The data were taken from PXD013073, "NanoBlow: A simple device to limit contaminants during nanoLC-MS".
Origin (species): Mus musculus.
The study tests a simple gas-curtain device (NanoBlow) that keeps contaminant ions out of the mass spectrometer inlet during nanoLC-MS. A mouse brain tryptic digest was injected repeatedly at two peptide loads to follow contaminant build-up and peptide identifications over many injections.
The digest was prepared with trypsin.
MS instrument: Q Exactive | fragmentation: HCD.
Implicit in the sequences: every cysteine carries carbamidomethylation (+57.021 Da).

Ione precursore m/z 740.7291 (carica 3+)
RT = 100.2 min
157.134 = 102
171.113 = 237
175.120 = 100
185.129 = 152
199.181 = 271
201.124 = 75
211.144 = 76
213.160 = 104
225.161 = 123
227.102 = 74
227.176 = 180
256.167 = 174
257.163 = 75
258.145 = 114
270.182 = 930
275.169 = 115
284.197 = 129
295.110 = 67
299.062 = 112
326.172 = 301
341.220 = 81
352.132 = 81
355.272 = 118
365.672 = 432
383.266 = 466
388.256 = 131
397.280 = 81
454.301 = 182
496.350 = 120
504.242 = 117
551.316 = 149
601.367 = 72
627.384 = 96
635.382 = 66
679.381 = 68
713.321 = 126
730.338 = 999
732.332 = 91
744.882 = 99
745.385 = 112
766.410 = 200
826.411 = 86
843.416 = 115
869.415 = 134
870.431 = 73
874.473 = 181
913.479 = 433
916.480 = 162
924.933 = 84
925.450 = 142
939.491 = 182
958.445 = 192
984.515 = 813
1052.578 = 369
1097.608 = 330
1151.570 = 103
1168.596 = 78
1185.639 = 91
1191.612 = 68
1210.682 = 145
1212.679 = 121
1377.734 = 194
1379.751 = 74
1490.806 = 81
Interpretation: ILLDAHFELPLDIPEEEAR (fairly high, 90%)
Error: +8.1 ppm
Intensity explained: 33%
Cleavages seen: 8 of 18
Organism: Mus musculus
Identified fragments:
175.120 → y1+
199.181 → a2+
227.176 → b2+
326.172 → internal PLD
365.672 → y6++
504.242 → y4+
713.321 → y6-NH3+
730.338 → y6+
843.416 → y7+
939.491 → b8+
958.445 → y8+
1052.578 → b9+
1151.570 → y10-NH3+
1168.596 → y10+
1377.734 → b12+
1490.806 → b13+
Probable second peptide in the scan: GLVLIAFSQYLQK [z=2] - b2+ 171.113, b3+ 270.182, y2+ 275.169, b4+ 383.266, y3+ 388.256, b5+ 496.350, y4+ 551.316, y5+ 679.381, y6+ 766.410, y7+ 913.479, y8+ 984.515, y10+ 1210.682